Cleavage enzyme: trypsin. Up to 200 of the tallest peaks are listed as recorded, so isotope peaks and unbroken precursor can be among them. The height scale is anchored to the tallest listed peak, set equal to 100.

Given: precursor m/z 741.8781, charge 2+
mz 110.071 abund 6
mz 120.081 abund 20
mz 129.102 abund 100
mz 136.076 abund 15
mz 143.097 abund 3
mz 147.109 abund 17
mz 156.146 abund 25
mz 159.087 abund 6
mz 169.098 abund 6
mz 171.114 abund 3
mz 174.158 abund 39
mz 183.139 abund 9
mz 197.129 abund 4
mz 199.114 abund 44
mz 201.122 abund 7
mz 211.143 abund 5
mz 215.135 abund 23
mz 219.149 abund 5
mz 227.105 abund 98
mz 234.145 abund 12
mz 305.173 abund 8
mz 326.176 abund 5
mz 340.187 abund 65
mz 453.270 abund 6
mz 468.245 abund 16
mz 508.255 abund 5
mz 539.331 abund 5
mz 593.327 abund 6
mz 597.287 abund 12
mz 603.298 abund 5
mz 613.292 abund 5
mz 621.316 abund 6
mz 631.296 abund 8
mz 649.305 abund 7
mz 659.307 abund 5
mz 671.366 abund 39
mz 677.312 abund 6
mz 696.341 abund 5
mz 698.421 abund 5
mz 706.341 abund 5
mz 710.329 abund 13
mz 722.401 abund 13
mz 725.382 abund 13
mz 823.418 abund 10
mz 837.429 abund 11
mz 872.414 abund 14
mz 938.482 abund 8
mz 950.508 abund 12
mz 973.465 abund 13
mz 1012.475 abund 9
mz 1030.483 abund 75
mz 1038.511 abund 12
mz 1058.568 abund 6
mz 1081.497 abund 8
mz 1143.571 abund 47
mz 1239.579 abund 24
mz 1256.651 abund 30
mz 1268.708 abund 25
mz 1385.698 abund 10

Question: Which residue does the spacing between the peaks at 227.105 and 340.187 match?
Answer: Here the gap is 113.082, a match for leucine or isoleucine (L/I) with its residue mass of 113.084.

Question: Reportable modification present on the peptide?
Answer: No reportable modification.

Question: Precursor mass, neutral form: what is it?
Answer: Multiplying (m/z − 1.00728) by 2 gives a neutral mass of 1481.742 Da.

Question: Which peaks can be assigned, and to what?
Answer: 234.15 -> y2 | 468.25 -> y4 | 597.29 -> y5 | 872.41 -> y7 | 973.47 -> y8 | 1030.48 -> y9 | 1143.57 -> y10 | 1256.65 -> y11 | 1385.70 -> y12 | 227.11 -> b2 | 340.19 -> b3 | 453.27 -> b4 | 129.10 -> y1-H2O | 1012.48 -> y9-H2O | 593.33 -> b6-H2O | 171.11 -> internal LG | 120.08 -> imm(F) | 136.08 -> imm(Y)

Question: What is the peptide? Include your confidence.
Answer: PELLGTFQEYASK, 0.99

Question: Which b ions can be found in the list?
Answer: b2, b3 and b4.